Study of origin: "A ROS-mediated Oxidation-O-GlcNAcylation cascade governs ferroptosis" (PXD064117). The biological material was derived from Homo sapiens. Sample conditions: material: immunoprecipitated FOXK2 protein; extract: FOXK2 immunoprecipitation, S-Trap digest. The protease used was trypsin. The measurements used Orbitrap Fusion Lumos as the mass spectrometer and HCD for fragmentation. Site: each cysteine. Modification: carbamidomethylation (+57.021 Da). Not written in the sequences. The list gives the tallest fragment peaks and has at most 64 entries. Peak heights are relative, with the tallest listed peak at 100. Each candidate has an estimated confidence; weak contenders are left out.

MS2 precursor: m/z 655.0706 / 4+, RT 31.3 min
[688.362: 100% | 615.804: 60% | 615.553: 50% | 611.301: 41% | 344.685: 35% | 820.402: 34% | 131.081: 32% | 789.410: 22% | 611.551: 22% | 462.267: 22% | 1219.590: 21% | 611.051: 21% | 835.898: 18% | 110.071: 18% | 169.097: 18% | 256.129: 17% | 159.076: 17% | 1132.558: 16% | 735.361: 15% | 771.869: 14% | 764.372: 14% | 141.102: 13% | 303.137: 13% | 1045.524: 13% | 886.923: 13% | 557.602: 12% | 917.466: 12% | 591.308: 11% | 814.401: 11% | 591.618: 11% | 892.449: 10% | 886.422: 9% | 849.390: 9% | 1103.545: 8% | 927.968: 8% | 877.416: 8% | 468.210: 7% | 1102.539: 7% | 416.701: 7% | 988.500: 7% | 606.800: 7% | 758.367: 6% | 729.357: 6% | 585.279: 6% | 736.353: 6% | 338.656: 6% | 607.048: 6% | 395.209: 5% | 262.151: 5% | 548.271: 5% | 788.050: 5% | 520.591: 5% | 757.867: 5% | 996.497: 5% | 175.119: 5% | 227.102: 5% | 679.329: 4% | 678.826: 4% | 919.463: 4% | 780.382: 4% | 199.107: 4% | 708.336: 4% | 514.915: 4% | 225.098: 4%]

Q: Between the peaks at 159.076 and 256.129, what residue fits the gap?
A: The gap is 97.053, which matches proline (P), residue mass 97.053.

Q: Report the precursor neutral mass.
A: (m/z − 1.00728) × 4 = 2616.253 Da.

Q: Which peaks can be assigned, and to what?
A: 110.071 is Imm-H; 131.081 is a(2); 141.102 is internal AP-CO; 159.076 is b(2); 169.097 is internal AP; 175.119 is y(1); 199.107 is internal TP; 225.098 is internal HS; 227.102 is internal PE; 256.129 is b(3); 262.151 is y(2); 344.685 is y(6) 2+; 395.209 is y(7) 2+; 462.267 is y(4); 468.210 is internal PASPN(+0.98); 591.308 is y(5); 615.553 is y(25) 4+; 615.804 is y(25) 4+ isotope; 678.826 is y(13) 2+; 679.329 is y(13) 2+ isotope; 688.362 is y(6); 735.361 is y(22) 3+; 757.867 is y(15) 2+; 758.367 is y(15) 2+ isotope; 764.372 is y(23) 3+; 788.050 is y(24) 3+; 789.410 is y(7); 814.401 is y(16) 2+; 820.402 is y(25) 3+; 892.449 is y(18) 2+; 917.466 is y(8); 919.463 is y(19)-NH3 2+; 927.968 is y(19) 2+; 988.500 is y(9); 996.497 is y(20) 2+; 1045.524 is y(10); 1102.539 is y(22) 2+; 1103.545 is b(12); 1132.558 is y(11); 1219.590 is y(12)

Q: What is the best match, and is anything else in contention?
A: SAPASPN(+0.98)HAGVLSAHSSGAQTPESLSR, probability 0.95